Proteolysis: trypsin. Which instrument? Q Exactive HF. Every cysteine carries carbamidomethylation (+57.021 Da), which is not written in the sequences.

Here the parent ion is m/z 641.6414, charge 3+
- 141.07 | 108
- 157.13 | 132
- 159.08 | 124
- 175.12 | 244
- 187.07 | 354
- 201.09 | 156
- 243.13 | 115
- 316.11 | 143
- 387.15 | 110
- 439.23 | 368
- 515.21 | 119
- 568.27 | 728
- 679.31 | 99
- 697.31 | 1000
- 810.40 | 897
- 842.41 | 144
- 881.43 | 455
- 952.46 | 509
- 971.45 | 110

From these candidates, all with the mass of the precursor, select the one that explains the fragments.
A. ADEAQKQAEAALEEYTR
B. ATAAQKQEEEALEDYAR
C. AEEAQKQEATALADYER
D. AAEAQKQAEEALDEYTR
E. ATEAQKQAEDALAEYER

ADEAQKQAEAALEEYTR, option A.

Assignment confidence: 0.99
Peak assignments: 159.08 (a2), 175.12 (y1), 187.07 (b2), 201.09 (int. EA), 243.13 (int. LE), 316.11 (b3), 387.15 (b4), 439.23 (y3), 515.21 (b5), 568.27 (y4), 679.31 (y5-H2O), 697.31 (y5), 810.40 (y6), 842.41 (b8), 881.43 (y7), 952.46 (y8), 971.45 (b9)